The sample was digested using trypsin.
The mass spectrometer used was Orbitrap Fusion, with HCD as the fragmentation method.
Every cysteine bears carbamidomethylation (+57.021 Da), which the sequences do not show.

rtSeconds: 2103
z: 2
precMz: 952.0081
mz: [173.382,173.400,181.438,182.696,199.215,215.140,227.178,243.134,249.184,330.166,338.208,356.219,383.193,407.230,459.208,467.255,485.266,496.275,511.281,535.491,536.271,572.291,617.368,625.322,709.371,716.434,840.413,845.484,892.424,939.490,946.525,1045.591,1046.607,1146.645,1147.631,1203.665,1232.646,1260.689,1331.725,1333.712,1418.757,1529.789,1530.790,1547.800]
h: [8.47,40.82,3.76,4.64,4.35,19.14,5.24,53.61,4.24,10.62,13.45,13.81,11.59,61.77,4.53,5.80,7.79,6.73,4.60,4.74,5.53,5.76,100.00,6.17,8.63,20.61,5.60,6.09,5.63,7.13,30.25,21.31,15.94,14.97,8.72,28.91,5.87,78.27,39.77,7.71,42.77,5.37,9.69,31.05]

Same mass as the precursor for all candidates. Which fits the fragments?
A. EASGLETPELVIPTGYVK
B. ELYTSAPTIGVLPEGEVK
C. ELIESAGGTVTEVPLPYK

C, peptide ELIESAGGTVTEVPLPYK.

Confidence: 99%
Ion assignments:
407.230 y3
617.368 y5
716.434 y6
845.484 y7
946.525 y8
1045.591 y9
1146.645 y10
1203.665 y11
1260.689 y12
1331.725 y13
1418.757 y14
1547.800 y15
243.134 b2
356.219 b3
485.266 b4
572.291 b5
1529.789 y15-H2O
338.208 b3-H2O
467.255 b4-H2O
625.322 b6-H2O
840.413 b9-H2O
939.490 b10-H2O
215.140 a2
227.178 LI internal
330.166 IES internal
1530.790 y15-H2O isotope